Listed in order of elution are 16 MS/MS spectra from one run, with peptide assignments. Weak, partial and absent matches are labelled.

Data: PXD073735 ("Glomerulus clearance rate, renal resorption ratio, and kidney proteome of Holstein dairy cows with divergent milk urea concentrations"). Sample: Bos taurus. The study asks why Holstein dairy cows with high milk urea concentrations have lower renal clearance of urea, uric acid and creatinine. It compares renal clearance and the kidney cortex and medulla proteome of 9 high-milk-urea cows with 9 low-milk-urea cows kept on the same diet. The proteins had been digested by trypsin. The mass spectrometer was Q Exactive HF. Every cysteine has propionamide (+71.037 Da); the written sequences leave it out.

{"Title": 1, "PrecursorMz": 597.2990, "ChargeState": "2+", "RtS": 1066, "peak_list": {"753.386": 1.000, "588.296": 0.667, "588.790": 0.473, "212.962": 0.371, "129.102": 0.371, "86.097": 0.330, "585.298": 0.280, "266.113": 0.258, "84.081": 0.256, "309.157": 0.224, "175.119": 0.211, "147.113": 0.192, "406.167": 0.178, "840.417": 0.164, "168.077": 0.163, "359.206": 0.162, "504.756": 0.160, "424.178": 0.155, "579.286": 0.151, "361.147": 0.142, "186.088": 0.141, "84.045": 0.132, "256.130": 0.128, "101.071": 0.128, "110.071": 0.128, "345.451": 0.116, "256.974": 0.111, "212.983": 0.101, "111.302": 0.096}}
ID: QGPASPAPEPSR
Chance of being right: 99%
Lower-ranked matches: n/a
Precursor mass error: -0.2 ppm
Intensity explained: 60%
Ions assigned: 84.05 E-H2O immonium; 101.07 a1+; 168.08 b2-H2O+; 175.12 y1+; 186.09 b2+; 256.13 internal PAS; 266.11 b3-NH3+; 359.21 y3+; 424.18 b5-NH3+; 504.76 y10++; 585.30 y5+; 588.30 prec-H2O++; 588.79 prec-NH3++; 753.39 y7+; 840.42 y8+

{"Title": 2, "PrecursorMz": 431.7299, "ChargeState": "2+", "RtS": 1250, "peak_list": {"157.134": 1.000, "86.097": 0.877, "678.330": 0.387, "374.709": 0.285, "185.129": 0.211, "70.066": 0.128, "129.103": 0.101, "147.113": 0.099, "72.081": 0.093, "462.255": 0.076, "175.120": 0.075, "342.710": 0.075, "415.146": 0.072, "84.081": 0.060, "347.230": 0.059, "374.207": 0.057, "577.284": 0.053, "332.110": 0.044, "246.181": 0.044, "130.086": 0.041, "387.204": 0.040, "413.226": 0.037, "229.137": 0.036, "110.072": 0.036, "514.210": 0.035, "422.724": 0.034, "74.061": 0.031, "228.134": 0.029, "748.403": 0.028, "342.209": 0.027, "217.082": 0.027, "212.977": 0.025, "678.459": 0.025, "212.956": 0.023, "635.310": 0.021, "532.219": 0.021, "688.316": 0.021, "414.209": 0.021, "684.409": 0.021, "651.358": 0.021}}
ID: AITDDTVK
Chance of being right: 99%
Lower-ranked matches: n/a
Precursor mass error: +1.0 ppm
Intensity explained: 75%
Ions assigned: 72.08 V immonium; 74.06 T immonium; 84.08 K-NH3 immonium; 86.10 L/I immonium; 129.10 y1-H2O+; 130.09 y1-NH3+; 147.11 y1+; 157.13 a2+; 185.13 b2+; 217.08 internal TD; 246.18 y2+; 332.11 internal TDD; 347.23 y3+; 387.20 y7-H2O++; 422.72 prec-H2O++; 462.26 y4+; 577.28 y5+; 678.33 y6+

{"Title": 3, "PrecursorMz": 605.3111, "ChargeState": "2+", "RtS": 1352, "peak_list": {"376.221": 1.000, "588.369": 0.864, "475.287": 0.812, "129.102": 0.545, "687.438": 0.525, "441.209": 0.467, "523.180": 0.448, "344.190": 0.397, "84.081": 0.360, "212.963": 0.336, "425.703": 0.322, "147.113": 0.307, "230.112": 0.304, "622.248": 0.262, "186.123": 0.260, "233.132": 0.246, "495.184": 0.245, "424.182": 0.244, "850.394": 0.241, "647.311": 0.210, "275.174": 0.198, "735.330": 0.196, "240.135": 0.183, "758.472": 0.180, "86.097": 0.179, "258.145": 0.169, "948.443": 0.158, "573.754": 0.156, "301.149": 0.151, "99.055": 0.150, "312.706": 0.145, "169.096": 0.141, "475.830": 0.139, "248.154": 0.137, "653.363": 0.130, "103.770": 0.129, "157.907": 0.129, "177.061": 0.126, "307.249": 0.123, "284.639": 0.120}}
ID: NYEQSLSIQK
Chance of being right: 90%
Lower-ranked matches: n/a
Precursor mass error: +3.2 ppm
Intensity explained: 34%
Ions assigned: 84.08 K-NH3 immonium; 86.10 L/I immonium; 129.10 y1-H2O+; 147.11 y1+; 258.15 y2-NH3+; 275.17 y2+; 475.29 y4+; 588.37 y5+; 622.25 b5+; 735.33 b6+

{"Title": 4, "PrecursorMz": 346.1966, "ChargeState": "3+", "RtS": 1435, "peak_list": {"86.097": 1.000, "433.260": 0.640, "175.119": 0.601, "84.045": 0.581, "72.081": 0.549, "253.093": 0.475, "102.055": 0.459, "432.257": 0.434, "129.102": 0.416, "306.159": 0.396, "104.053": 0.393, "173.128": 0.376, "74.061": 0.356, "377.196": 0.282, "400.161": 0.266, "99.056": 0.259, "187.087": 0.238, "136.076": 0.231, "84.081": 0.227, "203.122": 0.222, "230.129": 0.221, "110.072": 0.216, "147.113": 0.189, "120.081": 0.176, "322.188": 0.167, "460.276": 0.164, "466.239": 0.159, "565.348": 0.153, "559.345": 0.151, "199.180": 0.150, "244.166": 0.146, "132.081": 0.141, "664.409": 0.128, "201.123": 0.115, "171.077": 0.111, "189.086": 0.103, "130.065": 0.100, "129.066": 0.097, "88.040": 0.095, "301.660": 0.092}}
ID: TDGVVAIHPK
Chance of being right: 90%
Lower-ranked matches: n/a
Precursor mass error: -3.2 ppm
Intensity explained: 33%
Ions assigned: 72.08 V immonium; 74.06 y1++; 84.08 K-NH3 immonium; 86.10 L/I immonium; 88.04 D immonium; 110.07 H immonium; 129.10 y1-H2O+; 147.11 y1+; 189.09 a2+; 244.17 y2+; 322.19 internal AIH; 565.35 y5+; 664.41 y6+

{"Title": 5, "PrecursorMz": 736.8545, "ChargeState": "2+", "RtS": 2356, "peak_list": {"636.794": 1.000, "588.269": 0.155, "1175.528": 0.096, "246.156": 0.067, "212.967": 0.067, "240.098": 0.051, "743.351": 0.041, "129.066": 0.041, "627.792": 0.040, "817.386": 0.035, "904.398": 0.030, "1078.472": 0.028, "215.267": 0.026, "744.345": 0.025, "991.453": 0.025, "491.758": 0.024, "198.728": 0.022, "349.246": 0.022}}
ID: LSPPSSSASSFSYR
Chance of being right: 90%
Lower-ranked matches: n/a
Precursor mass error: +0.1 ppm
Intensity explained: 78%
Ions assigned: 588.27 y11++; 627.79 y12-H2O++; 636.79 y12++; 817.39 y7+; 904.40 y8+; 991.45 y9+; 1078.47 y10+; 1175.53 y11+

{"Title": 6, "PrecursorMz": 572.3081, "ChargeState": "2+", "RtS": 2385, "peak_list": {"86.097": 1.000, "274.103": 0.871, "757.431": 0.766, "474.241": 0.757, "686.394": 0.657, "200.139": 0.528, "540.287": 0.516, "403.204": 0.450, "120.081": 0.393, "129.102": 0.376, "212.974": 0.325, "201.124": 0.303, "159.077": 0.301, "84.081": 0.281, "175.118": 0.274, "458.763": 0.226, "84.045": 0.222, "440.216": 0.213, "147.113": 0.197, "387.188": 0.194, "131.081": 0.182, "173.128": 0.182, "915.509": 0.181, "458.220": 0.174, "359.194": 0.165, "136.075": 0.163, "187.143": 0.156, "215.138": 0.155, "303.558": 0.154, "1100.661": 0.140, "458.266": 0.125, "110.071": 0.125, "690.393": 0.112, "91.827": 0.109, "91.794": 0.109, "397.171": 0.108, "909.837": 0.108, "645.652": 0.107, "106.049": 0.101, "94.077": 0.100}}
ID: SADIALVAGGNR
Chance of being right: 99%
Lower-ranked matches: n/a
Precursor mass error: -2.4 ppm
Intensity explained: 52%
Ions assigned: 86.10 L/I immonium; 131.08 a2+; 159.08 b2+; 175.12 y1+; 274.10 b3+; 359.19 a4+; 387.19 b4+; 403.20 y4+; 440.22 b5-H2O+; 458.22 b5+; 474.24 y5+; 686.39 y7+; 757.43 y8+

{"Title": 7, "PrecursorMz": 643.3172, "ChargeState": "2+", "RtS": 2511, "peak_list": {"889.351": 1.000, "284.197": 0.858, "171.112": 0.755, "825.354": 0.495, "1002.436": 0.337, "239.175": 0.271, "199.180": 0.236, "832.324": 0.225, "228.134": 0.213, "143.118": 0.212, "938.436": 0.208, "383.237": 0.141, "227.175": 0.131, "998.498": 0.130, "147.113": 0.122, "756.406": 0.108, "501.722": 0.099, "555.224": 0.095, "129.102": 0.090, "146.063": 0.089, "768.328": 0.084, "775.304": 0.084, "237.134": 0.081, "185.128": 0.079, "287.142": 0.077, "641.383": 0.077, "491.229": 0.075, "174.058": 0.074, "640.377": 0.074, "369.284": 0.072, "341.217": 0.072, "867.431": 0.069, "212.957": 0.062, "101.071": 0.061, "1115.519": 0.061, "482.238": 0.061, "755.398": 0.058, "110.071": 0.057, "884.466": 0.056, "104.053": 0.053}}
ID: VALLGGGYCM[Oxidation]SK
Chance of being right: 99%
Lower-ranked matches: n/a
Precursor mass error: -0.6 ppm
Intensity explained: 78%
Ions assigned: 104.05 M immonium; 129.10 y1-H2O+; 143.12 a2+; 147.11 y1+; 171.11 b2+; 185.13 internal AL; 199.18 internal LL-CO; 227.18 internal LL; 228.13 internal LGG; 284.20 b3+; 341.22 internal LLGG; 491.23 y4-CH4SO+; 501.72 y9++; 555.22 y4+; 768.33 y7-CH4SO+; 775.30 y6+; 825.35 y8-CH4SO+; 832.32 y7+; 889.35 y8+; 938.44 y9-CH4SO+; 1002.44 y9+; 1115.52 y10+

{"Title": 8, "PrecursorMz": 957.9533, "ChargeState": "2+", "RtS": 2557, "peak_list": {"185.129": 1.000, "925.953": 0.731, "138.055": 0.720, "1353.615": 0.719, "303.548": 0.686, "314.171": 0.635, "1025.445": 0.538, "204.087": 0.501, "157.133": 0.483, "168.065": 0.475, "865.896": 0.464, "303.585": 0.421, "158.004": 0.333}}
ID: IAEFTTNLM[Oxidation]EEEEKSK
Chance of being right: 90%
Lower-ranked matches: n/a
Precursor mass error: -0.4 ppm
Intensity explained: 59%
Ions assigned: 157.13 a2+; 185.13 b2+; 314.17 b3+; 865.90 y14++; 925.95 prec-CH4SO++; 1025.45 y8+; 1353.62 y11+

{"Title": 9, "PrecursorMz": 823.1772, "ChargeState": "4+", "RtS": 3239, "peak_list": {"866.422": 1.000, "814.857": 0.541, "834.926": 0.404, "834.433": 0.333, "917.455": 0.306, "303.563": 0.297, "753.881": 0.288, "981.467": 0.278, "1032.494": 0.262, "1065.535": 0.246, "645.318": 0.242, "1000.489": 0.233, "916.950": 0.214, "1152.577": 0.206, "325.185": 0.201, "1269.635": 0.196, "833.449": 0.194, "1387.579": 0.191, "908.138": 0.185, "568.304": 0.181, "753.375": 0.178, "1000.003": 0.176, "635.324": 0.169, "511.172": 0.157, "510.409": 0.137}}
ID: TAPVQAPPAPVVVTETPEPTM[Oxidation]TSGVYRPPGAR
Chance of being right: 60%
Lower-ranked matches: n/a
Ions assigned: 325.19 internal PVQ; 568.30 b6+; 645.32 y12-H2O++; 753.38 y14++; 753.88 y14++ 13C; 833.45 b9+; 866.42 y16++; 908.14 y26+++; 916.95 y17++; 917.46 y17++ 13C; 981.47 y18++

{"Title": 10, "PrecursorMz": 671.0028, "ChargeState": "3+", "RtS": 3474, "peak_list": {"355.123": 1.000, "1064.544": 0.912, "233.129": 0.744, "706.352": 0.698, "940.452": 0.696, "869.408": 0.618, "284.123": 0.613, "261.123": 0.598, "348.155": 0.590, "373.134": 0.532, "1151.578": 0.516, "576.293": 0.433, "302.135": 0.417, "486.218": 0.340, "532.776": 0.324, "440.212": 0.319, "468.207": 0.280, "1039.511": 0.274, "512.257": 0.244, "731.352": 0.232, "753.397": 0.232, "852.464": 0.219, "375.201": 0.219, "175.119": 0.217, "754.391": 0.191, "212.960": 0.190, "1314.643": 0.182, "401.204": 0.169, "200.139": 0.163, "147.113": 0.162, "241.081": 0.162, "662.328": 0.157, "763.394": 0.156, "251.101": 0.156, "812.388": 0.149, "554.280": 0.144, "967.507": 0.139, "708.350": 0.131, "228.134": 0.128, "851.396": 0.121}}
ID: ADLGELNFSLCYLPTAGR
Chance of being right: 60%
Lower-ranked matches: n/a
Ions assigned: 175.12 y1+; 375.20 internal LNF; 468.21 b5-H2O+; 486.22 b5+; 532.78 y9++; 576.29 y10++; 754.39 y13-H2O++; 763.39 y13++; 1064.54 y9+; 1151.58 y10+

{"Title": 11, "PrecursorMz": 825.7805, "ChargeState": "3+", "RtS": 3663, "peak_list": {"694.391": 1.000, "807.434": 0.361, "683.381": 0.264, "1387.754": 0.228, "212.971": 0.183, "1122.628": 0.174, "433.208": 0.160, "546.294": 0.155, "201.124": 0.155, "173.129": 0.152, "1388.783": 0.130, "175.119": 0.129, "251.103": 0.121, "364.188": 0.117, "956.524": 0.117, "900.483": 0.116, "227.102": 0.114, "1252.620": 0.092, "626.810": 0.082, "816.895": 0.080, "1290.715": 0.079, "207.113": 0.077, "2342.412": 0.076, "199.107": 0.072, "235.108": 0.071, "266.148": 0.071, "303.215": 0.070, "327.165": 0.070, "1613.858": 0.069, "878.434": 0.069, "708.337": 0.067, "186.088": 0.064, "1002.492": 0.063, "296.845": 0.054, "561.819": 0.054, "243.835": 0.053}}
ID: SISYLLGQPEPPAPGTALPAPDRK
Chance of being right: 90%
Lower-ranked matches: n/a
Precursor mass error: +1.1 ppm
Intensity explained: 73%
Ions assigned: 173.13 a2+; 186.09 internal GQ; 199.11 internal PE-CO; 201.12 b2+; 227.10 internal PE; 251.10 internal SY; 266.15 internal PPA; 303.22 y2+; 327.17 internal APGT; 364.19 internal ISY; 433.21 b4-H2O+; 546.29 b5-H2O+; 561.82 y11++; 683.38 y6+; 694.39 y14++; 807.43 y16++; 956.52 y19++; 1122.63 y11+; 1290.72 y13+; 1387.75 y14+; 1613.86 y16+

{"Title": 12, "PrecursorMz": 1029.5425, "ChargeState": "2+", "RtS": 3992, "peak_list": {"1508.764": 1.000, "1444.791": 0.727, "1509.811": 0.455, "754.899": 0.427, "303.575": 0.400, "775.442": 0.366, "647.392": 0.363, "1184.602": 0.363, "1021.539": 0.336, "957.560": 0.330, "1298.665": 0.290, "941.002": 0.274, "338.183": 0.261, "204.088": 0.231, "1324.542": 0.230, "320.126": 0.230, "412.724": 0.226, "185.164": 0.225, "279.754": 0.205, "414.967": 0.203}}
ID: VLSSYPINYM[Oxidation]VGAPIVYR
Chance of being right: 90%
Lower-ranked matches: n/a
Precursor mass error: +2.4 ppm
Intensity explained: 61%
Ions assigned: 185.16 a2+; 338.18 y2+; 647.39 y5+; 754.90 y13++; 775.44 y7+; 1021.54 y9+; 1184.60 y10+; 1298.67 y11+; 1444.79 y13-CH4SO+; 1508.76 b14+

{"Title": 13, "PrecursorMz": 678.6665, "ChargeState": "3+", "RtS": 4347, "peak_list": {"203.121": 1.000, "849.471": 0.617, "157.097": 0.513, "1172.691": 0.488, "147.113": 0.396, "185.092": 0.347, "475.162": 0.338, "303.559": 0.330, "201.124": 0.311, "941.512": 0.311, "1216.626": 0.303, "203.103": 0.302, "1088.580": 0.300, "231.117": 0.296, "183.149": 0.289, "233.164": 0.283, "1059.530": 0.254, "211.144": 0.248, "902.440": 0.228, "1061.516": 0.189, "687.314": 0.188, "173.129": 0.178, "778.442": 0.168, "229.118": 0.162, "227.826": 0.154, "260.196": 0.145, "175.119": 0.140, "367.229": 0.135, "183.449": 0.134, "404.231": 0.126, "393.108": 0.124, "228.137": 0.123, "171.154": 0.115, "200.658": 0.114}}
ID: MVTEEDIQFYVQEFKK
Chance of being right: 90%
Lower-ranked matches: n/a
Precursor mass error: -1.9 ppm
Intensity explained: 32%
Ions assigned: 147.11 y1+; 203.12 a2+; 231.12 b2+; 778.44 y6+; 902.44 y14++; 941.51 y7+; 1088.58 y8+; 1216.63 y9+

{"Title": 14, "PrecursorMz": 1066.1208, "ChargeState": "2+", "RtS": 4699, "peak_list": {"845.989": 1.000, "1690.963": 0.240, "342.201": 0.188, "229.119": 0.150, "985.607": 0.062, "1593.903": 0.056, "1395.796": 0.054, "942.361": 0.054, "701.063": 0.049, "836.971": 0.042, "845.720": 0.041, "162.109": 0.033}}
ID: VELVPPTPAEIPTAIQSLKK
Chance of being right: 90%
Lower-ranked matches: n/a
Precursor mass error: -1.4 ppm
Intensity explained: 91%
Ions assigned: 229.12 b2+; 342.20 b3+; 836.97 y16-H2O++; 845.99 y16++; 985.61 y9+; 1395.80 y13+; 1593.90 y15+; 1690.96 y16+

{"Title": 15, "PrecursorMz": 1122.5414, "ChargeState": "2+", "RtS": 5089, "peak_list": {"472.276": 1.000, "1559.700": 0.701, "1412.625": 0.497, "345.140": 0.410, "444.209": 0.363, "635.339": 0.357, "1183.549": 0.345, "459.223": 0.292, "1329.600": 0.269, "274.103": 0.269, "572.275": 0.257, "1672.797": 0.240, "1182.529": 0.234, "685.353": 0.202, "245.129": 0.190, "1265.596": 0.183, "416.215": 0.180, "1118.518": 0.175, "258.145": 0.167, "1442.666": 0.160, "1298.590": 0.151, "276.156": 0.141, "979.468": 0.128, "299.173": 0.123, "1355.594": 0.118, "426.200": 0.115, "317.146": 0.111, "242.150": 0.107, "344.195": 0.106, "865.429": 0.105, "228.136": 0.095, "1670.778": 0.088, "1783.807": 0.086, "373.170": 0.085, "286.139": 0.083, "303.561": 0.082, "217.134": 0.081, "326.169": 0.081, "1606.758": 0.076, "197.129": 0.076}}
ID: VMPFVDILFGNEM[Oxidation]EAAAFAR
Chance of being right: 60%
Lower-ranked matches: n/a
Ions assigned: 1118.52 y11-CH4SO+; 1182.53 y11+; 1265.60 y12-CH4SO+; 1329.60 y12+; 1442.67 y13+; 1670.78 y15+

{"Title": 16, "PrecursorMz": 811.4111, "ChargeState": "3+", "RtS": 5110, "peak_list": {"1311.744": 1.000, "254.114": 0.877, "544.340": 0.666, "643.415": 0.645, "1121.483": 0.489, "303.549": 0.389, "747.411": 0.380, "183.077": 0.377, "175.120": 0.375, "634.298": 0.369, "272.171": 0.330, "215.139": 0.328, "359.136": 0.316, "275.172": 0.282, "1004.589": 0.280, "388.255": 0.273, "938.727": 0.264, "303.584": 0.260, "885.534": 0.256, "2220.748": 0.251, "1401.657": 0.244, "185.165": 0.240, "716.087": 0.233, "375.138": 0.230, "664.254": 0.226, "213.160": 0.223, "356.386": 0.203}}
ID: [Acetyl]-ACAEYSFHVPSLEELVGVLQK
Chance of being right: 90%
Lower-ranked matches: n/a
Precursor mass error: +0.9 ppm
Intensity explained: 39%
Ions assigned: 275.17 y2+; 359.14 b3+; 388.26 y3+; 544.34 y5+; 643.42 y6+; 885.53 y8+; 1121.48 b9+; 1311.74 y12+